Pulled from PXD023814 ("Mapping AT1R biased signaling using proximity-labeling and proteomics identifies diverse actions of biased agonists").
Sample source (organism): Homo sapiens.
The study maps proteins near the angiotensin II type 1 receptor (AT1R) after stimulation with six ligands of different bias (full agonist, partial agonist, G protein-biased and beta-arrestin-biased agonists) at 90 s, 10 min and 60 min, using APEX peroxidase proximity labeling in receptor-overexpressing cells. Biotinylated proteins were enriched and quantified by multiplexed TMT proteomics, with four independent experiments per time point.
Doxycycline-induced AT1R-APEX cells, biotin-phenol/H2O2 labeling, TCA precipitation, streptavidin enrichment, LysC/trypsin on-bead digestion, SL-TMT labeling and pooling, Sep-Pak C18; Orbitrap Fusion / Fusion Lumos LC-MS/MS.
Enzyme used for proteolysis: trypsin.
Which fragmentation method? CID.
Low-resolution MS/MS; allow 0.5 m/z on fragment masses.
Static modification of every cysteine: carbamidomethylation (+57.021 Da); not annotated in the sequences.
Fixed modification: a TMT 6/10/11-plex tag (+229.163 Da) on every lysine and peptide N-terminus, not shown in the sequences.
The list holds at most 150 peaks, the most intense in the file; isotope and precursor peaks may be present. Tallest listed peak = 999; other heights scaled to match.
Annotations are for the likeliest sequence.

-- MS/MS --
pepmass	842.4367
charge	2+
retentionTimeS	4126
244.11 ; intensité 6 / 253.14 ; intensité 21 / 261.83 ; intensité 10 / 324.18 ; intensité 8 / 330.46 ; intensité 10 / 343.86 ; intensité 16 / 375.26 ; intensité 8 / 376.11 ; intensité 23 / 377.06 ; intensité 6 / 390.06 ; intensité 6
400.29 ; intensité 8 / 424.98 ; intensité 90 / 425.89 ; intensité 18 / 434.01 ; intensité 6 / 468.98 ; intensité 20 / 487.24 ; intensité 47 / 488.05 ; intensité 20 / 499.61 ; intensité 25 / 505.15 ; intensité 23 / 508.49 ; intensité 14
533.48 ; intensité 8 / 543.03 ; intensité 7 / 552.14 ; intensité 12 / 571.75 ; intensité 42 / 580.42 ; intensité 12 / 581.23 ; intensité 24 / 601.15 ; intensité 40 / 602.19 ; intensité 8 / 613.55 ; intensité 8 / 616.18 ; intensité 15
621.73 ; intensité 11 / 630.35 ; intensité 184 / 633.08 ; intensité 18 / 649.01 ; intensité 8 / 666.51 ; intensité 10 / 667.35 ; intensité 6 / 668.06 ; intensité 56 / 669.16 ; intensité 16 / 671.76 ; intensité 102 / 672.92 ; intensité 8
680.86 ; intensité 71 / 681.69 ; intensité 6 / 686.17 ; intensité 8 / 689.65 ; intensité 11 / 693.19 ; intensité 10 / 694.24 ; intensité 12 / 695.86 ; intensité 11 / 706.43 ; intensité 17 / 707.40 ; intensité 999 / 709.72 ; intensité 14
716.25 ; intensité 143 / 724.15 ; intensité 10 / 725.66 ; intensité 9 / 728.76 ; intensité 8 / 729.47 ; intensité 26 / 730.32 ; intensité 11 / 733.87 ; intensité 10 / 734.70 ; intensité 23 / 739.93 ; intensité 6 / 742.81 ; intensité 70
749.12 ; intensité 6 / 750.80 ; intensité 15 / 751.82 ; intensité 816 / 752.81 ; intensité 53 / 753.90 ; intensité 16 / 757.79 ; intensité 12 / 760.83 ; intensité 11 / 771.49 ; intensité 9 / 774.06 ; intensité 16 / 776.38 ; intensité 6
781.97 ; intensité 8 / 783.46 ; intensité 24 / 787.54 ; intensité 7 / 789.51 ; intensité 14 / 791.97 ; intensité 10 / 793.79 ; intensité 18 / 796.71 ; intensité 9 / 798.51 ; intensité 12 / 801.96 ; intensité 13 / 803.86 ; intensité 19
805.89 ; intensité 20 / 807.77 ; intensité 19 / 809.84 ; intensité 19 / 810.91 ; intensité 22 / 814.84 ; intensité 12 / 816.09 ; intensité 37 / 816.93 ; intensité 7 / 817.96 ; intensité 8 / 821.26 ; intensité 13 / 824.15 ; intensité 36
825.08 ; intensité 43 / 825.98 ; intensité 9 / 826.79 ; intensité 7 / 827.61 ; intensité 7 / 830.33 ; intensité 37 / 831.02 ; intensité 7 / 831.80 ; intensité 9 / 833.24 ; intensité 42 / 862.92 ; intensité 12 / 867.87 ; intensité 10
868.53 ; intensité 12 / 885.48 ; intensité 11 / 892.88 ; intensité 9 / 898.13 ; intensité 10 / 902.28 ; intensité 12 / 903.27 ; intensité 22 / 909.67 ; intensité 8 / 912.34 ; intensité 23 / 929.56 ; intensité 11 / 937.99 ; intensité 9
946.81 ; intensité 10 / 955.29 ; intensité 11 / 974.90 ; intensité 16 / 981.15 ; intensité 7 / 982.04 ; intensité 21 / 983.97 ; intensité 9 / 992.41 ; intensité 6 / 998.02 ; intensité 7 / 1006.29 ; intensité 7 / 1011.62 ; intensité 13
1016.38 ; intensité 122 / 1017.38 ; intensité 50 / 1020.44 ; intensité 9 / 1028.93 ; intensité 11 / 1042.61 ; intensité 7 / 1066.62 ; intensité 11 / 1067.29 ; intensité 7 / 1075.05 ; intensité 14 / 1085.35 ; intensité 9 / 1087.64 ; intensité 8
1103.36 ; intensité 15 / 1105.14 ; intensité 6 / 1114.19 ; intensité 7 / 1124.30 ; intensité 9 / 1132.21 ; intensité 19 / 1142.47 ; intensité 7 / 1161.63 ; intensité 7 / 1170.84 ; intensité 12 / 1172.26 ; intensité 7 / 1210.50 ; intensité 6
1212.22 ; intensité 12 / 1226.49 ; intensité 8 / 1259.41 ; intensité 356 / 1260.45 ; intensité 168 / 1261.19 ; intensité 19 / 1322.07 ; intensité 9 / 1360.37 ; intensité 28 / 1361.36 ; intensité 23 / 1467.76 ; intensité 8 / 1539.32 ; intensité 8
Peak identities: [(253.14, "y2 +AY"), (424.98, "y4 +TA"), (581.23, "y6 +GV"), (668.06, "y7 +S"), (601.15, "b3 +EEI"), (816.09, "b5 +QS"), (903.27, "b6 +S"), (1016.38, "b7 +I"), (1259.41, "b10 +SGV"), (1360.37, "b11 +T"), (833.24, "parent-H2O++"), (425.89, "y4 iso1"), (602.19, "b3 iso1"), (669.16, "y7 iso1"), (816.93, "b5 iso1"), (1017.38, "b7 iso1"), (1260.45, "b10 iso1"), (1361.36, "b11 iso1")]
What it could be:
1. EEIQSSISGVTAAY | 0.99
Modified residues: only the fixed ones; Theoretical neutral mass: 1682.8566 Da; Precursor error: +1.3 ppm; Share of listed intensity explained: 22%; Backbone bonds with an ion: 8 of 13; Source protein: Ras GTPase-activating-like protein IQGAP1 (IQGAP1, P46940); Residues the ladder does not order: E1-I3, Q4-S5, G9-V10, A13-Y14